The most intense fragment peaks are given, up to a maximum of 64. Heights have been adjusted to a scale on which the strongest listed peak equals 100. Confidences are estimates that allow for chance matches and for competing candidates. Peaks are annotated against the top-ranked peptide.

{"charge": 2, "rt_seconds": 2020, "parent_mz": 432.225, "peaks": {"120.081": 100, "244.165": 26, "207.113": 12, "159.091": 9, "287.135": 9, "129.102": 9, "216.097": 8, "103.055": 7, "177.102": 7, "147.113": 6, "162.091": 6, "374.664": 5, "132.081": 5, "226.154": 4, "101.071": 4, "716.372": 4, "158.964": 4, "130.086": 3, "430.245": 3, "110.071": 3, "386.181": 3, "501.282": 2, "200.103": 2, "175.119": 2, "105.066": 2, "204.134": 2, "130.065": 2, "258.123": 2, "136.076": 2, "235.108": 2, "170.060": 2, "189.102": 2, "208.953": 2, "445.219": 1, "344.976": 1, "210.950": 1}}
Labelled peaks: 147.11 -> y(1), 244.17 -> y(2), 430.25 -> y(3), 501.28 -> y(4), 716.37 -> y(6), 235.11 -> b(2), 129.10 -> y(1)-18, 130.09 -> y(1)-17, 226.15 -> y(2)-18, 207.11 -> a(2), 200.10 -> QA internal, 216.10 -> SQ internal, 258.12 -> AW internal, 287.14 -> SQA internal, 386.18 -> QAW internal, 101.07 -> imm Q, 120.08 -> imm F, 159.09 -> imm W
Candidates, best first:
1. FSQAWPK (99%)
PTMs: none | Theoretical neutral mass: 862.4337 Da | Matched intensity: 79% | Backbone bonds with an ion: 6 of 6 | From protein: Coagulation factor XI (F11, Q91Y47) | Location: 242-248 | Protein's organism: Mus musculus | Measured neutral mass: 862.435 Da | Residues whose order the peaks leave open: none

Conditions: The sample material stems from Mus musculus. Conditions of this sample: strain: CD1; material: plasma; extract: heparin-bound fraction; health: normal pancreas. The proteins had been digested by trypsin. Instrument for these spectra: Q Exactive.